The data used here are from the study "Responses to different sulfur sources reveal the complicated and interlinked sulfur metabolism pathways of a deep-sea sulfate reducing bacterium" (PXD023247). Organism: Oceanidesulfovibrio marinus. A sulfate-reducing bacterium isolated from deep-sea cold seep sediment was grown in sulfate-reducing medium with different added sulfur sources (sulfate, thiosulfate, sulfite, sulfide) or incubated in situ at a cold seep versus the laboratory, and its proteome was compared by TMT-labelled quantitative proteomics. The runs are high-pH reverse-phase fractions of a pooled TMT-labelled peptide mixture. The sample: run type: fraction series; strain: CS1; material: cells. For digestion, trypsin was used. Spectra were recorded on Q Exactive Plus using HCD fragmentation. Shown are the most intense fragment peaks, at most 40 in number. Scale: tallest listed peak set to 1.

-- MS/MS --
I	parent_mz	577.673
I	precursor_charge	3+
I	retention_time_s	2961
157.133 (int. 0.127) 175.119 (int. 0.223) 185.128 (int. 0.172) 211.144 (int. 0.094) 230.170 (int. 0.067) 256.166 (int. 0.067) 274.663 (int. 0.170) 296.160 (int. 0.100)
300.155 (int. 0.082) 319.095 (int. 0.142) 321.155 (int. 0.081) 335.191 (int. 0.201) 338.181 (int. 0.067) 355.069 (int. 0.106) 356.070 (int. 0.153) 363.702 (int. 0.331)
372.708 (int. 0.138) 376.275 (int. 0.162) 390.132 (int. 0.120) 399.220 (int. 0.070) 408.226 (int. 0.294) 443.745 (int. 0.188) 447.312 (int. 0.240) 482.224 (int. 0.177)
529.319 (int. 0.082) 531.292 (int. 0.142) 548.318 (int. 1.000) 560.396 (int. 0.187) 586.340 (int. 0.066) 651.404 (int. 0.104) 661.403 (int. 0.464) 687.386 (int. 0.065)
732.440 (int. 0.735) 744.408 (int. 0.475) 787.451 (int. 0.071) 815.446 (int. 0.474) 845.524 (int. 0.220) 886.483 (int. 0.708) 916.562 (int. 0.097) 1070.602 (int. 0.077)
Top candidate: (+229.16)-LGEGTGAALALPLYR (99%)
Molecular formula: C76[13C]4H132N19[15N]O22; Calculated monoisotopic mass: 1729.9930 Da; Explained intensity: 67%; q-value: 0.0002; Source protein: Nicotinate-nucleotide--dimethylbenzimidazole phosphoribosyltransferase (cobT, A0A6P1ZD86); Neutral mass: 1729.997 Da
Peak annotations: 157.133 [int(AL-CO)] | 175.119 [y1] | 185.128 [int(AL)] | 211.144 [int(LP)] | 230.170 [intact tag] | 256.166 [int(AAL)] | 274.663 [y4++] | 321.155 [y2-NH3] | 338.181 [y2] | 529.319 [b3] | 531.292 [y4-NH3] | 548.318 [y4] | 586.340 [b4] | 661.403 [y5] | 687.386 [b5] | 732.440 [y6] | 744.408 [b6] | 787.451 [a7] | 815.446 [b7] | 845.524 [y7] | 886.483 [b8] | 916.562 [y8] | 1070.602 [b10]